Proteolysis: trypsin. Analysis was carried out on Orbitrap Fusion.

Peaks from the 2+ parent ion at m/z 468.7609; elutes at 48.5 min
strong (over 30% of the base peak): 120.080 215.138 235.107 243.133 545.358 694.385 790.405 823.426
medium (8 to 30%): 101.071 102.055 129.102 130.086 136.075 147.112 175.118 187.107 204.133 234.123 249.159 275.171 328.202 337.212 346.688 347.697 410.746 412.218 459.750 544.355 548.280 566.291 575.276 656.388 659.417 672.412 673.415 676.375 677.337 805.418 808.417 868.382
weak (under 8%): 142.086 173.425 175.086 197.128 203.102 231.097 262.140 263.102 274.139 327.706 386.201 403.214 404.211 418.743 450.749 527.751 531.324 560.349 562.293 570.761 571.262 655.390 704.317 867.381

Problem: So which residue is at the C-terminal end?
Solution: K (lysine).

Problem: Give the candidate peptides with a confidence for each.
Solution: IEYRLDK
Estimated confidence: confident, 99%
Runners-up: none close

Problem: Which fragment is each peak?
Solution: y5 (694.385), y6 (823.426), a2 (215.138), b2 (243.133), b6 (790.405), y1-H2O (129.102), y1 (147.112), y5^2+ (347.697), y1-NH3 (130.086), y6^2+ (412.218), immonium Y (136.075), internal-YRLD (548.280), y5-H2O (676.375), p-H2O^2+ (459.750), y6-H2O (805.418), immonium E (102.055), y4 (531.324), b4 (562.293), y6-H2O^2+ (403.214), y2 (262.140)

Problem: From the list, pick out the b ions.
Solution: b2, b4 and b6.

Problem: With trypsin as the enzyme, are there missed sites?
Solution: 1 found, after R4.

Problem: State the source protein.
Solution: Large ribosomal subunit protein uL1 (rplA, A0A3E2V0V4, Enterocloster citroniae), residues 161 to 167 (other genes whose proteins hold it: 2).

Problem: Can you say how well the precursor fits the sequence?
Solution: Compared with the calculated m/z (468.7611), the error amounts to -0.4 ppm.